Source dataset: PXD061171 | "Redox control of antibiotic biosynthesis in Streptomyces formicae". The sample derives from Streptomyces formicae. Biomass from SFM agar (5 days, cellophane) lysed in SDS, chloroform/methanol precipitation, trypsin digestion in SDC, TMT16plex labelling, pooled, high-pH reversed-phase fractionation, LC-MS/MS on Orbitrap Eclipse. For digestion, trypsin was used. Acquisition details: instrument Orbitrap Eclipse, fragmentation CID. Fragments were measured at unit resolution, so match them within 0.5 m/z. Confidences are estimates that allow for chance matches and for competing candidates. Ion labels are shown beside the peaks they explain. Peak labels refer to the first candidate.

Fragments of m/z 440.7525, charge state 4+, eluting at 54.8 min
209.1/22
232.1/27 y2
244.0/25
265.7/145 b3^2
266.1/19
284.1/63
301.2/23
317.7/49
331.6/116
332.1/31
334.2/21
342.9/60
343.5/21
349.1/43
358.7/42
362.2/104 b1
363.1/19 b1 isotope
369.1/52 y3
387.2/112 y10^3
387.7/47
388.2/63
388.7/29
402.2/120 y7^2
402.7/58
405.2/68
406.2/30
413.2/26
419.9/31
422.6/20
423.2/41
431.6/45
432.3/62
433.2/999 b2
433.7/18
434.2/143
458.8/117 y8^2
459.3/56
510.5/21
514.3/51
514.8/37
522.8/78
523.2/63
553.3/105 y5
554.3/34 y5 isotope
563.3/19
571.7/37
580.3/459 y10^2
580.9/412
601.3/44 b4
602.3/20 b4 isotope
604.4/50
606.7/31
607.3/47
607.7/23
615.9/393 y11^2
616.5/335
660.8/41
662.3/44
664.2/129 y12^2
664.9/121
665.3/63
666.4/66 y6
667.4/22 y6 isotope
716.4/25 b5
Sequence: [TMTpro]-GAPADQLHLIAHGR, 99%
Mods: a TMTpro tag on the N-terminus | Calculated mass: 1758.9814 Da | Mass error: -0.3 ppm | Backbone bonds with an ion: 11 of 13 | Observed mass: 1758.981 Da